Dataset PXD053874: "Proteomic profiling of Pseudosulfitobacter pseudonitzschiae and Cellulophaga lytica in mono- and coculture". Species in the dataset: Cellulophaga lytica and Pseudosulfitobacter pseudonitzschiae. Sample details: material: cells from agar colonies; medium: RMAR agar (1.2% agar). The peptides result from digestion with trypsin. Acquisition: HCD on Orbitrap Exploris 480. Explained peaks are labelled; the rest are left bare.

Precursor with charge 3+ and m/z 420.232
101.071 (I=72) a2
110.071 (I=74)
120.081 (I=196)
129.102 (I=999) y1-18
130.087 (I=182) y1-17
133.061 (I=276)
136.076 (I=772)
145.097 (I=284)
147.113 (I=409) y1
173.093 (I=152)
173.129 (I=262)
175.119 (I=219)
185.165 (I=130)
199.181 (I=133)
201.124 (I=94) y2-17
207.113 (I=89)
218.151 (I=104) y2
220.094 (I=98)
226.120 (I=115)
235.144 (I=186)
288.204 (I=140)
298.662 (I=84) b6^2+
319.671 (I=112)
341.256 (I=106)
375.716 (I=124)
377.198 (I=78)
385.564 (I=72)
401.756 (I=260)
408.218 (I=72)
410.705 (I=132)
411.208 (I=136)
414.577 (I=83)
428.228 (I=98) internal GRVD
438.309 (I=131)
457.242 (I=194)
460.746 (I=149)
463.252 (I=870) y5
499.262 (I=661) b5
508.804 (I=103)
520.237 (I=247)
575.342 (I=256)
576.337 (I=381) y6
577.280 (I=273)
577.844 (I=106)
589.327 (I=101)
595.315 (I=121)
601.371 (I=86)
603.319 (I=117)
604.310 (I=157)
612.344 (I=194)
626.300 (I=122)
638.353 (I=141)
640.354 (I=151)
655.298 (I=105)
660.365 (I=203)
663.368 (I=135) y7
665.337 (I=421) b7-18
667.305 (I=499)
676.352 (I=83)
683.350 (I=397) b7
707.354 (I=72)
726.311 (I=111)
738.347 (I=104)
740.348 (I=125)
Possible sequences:
1. AGRVDPSLGSTAK (confidence 99%)
Mods: none
Elemental formula: C52H91N17O19
Intensity explained: 37%
Bonds covered: 6 of 12
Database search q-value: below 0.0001
Protein match: TPR domain protein (Celly_0800, F0RCF5)
Probable co-eluting peptide: KLVPYAENAKK (3+), giving b3 341.256, b4 438.309, b5 601.371, y6 660.365